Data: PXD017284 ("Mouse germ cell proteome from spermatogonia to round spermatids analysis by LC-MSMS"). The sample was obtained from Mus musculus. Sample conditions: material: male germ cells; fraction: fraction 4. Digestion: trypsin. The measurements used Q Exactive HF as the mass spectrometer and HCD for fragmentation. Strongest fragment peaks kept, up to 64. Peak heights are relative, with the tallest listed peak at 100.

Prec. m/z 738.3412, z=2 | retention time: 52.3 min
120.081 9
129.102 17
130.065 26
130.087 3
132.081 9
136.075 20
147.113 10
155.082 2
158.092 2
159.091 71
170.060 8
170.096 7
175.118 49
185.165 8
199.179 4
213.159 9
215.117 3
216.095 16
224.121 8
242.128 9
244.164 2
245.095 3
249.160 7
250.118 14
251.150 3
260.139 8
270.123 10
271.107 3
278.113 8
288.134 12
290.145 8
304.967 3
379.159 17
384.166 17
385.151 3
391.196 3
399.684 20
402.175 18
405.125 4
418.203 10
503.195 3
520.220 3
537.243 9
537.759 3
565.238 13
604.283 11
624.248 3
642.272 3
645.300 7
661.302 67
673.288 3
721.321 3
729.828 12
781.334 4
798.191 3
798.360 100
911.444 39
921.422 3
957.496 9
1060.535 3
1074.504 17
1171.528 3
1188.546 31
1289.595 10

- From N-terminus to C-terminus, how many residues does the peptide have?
  It contains 11 residues.

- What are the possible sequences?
  WTNYIHGWQDR
Chance of being right: 99%

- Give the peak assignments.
  imm. Y = 136.075; y(1)-NH3 = 158.092; imm. W = 159.091; y(1) = 175.118; internal-TN = 216.095; internal-NY-CO = 250.118; internal-IH = 251.150; a(2) = 260.139; b(2)-H2O = 270.123; internal-NY = 278.113; b(2) = 288.134; y(2) = 290.145; internal-TNY = 379.159; b(3)-H2O = 384.166; b(3)-NH3 = 385.151; internal-NYI = 391.196; y(6)^2 = 399.684; b(3) = 402.175; y(3) = 418.203; a(4) = 537.243; y(8)^2 = 537.759; b(4) = 565.238; y(4) = 604.283; y(10)^2 = 645.300; y(5) = 661.302; parent-NH3^2 = 729.828; y(6)-NH3 = 781.334; y(6) = 798.360; y(7) = 911.444; y(8) = 1074.504; y(9)-NH3 = 1171.528; y(9) = 1188.546; y(10) = 1289.595

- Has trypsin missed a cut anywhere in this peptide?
  No.

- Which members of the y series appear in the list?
  y1, y2, y3, y4, y5, y6, y7, y8, y9 and y10.